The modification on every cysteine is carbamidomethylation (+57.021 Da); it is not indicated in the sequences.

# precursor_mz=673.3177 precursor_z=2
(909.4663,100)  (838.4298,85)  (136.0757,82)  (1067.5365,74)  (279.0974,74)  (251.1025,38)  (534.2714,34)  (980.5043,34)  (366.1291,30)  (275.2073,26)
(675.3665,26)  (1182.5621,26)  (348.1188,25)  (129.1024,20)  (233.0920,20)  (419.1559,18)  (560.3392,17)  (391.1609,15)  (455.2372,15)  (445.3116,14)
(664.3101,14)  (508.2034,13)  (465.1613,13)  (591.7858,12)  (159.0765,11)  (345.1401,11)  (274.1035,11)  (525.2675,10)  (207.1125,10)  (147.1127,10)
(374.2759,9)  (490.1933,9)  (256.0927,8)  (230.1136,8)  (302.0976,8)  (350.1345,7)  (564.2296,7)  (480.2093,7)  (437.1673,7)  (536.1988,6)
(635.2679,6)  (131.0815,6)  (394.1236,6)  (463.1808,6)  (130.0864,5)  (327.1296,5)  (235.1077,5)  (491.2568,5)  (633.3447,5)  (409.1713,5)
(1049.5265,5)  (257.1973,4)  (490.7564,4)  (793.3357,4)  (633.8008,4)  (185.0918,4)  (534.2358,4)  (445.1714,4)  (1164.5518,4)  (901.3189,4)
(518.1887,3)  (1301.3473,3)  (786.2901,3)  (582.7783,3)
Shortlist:
1) YDSAAYDDAVKK: secure, 99%
PTMs: none | Backbone bonds with an ion: 11 of 11 | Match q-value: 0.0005 | Stretches of unproven order: none
Identified fragments: y1-18 (129.1024), y1-17 (130.0864), int(SA-28) (131.0815), Y immonium (136.0757), y1 (147.1127), int(SA) (159.0765), int(AY-28) (207.1125), int(SAA) (230.1136), int(AY) (235.1077), a2 (251.1025), int(DSA-18) (256.0927), y2-18 (257.1973), int(DSA) (274.1035), y2 (275.2073), b2 (279.0974), int(DDA) (302.0976), int(DSAA) (345.1401), b3-18 (348.1188), int(AYD) (350.1345), b3 (366.1291), y3 (374.2759), int(YDD) (394.1236), a4 (409.1713), b4-18 (419.1559), b4 (437.1673), y4 (445.3116), y8(2+) (455.2372), int(AYDD) (465.1613), a5 (480.2093), b5-18 (490.1933), y9(2+) (490.7564), y9(2+) iso1 (491.2568), b5 (508.2034), y10-18(2+) (525.2675), y10(2+) (534.2714), y5 (560.3392), y11-18(2+) (582.7783), y11(2+) (591.7858), prec-18(2+) (664.3101), y6 (675.3665), b7 (786.2901), y7 (838.4298), b8 (901.3189), y8 (909.4663), y9 (980.5043), y10-18 (1049.5265), y10 (1067.5365), y11-18 (1164.5518), y11 (1182.5621)

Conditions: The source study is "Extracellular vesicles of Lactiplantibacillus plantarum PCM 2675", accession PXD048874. Sample details: organism: Lactiplantibacillus plantarum; strain: PCM 2675; material: extracellular vesicles; medium: MRS agar. Proteins were proteolysed with trypsin. The instrument used was Q Exactive HF.